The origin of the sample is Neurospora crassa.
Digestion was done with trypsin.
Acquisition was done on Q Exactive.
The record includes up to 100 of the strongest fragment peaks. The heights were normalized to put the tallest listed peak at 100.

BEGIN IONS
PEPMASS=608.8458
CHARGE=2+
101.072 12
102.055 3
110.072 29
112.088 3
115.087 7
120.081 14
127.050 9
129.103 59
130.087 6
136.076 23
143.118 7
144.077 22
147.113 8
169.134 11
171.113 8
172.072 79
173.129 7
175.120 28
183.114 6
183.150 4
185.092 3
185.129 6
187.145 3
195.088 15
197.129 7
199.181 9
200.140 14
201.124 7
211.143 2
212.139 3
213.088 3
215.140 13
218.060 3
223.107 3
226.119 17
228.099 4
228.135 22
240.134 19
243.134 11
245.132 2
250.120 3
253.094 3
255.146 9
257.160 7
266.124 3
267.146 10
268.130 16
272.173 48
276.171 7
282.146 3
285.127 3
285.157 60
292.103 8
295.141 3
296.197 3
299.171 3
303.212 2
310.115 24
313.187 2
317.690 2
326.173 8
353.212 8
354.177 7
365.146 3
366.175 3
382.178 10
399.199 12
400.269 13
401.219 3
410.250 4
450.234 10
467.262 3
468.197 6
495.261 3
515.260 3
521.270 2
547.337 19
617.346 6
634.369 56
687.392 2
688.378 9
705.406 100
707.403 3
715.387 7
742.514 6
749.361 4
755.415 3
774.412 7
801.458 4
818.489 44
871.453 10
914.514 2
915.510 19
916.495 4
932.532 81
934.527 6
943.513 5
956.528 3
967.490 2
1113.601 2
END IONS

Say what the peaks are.
y6 705.406, y8 932.532, b2 172.072, b3 285.157, y5 634.369, y2 272.173, y7 818.489, y1 175.120, a2 144.077, int. LN 228.135, y4 547.337, y8-NH3 915.510, b3-NH3 268.130, imm. F 120.081, int. LN-CO 200.140, y3 400.269, b4 399.199, b3-H2O 267.146, b4-NH3 382.178, y6-NH3 688.378, y2-NH3 255.146, int. GL 171.113, y6^2+ 353.212, int. GL-CO 143.118, a3 257.160, int. FK 276.171, int. LA 185.129, y5-NH3 617.346, y7-NH3 801.458, int. NLA 299.171, b5-NH3 495.261, imm. R-NH3 112.088, y5^2+ 317.690, y8-H2O 914.514, y6-H2O 687.392

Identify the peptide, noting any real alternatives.
NGLNLASFKPR
P(correct): 99%